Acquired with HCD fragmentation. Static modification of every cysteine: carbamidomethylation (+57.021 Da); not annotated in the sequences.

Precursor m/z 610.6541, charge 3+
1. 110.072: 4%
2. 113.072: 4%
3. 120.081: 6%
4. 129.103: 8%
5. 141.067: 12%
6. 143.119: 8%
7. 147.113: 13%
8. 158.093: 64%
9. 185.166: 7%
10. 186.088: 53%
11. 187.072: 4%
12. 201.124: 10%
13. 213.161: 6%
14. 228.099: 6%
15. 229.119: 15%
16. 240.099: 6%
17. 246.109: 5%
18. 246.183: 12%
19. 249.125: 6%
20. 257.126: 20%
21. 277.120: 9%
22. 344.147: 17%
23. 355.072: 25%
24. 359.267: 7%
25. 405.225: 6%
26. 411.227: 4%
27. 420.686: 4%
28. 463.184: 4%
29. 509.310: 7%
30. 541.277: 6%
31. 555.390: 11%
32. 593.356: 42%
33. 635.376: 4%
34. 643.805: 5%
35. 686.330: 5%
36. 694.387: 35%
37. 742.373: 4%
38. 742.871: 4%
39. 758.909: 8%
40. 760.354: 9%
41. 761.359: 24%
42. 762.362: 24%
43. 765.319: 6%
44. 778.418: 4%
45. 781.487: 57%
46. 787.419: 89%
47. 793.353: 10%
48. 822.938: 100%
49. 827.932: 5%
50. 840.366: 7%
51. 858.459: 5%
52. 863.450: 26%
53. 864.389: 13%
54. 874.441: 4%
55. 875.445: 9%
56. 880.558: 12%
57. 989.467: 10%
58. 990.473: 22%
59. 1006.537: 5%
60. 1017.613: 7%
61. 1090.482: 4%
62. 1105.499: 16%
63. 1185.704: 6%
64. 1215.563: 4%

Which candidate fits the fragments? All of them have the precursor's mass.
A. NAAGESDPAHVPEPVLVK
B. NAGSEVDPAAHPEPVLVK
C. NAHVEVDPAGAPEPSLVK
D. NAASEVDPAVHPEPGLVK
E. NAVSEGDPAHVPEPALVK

Pick A, NAAGESDPAHVPEPVLVK. Matches among the b and y ions: 17 for A, 8 for B, 7 for C, 8 for D and 6 for E.

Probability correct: 99%
Identified fragments:
m/z 822.938: y16++
m/z 787.419: y15++
m/z 158.093: a2
m/z 781.487: y7
m/z 186.088: b2
m/z 593.356: y11++
m/z 694.387: y13++
m/z 257.126: b3
m/z 147.113: y1
m/z 880.558: y8
m/z 246.183: y2
m/z 555.390: y5
m/z 758.909: y14++
m/z 129.103: y1-H2O
m/z 185.166: internal VL-CO
m/z 359.267: y3
m/z 1017.613: y9
m/z 509.310: y9++
m/z 240.099: b3-NH3
m/z 1185.704: y11
m/z 213.161: internal VL
m/z 405.225: internal PAHV
m/z 858.459: y17++
m/z 778.418: y15-H2O++
m/z 110.072: Imm-H
m/z 187.072: internal GE
m/z 635.376: internal PEPVLV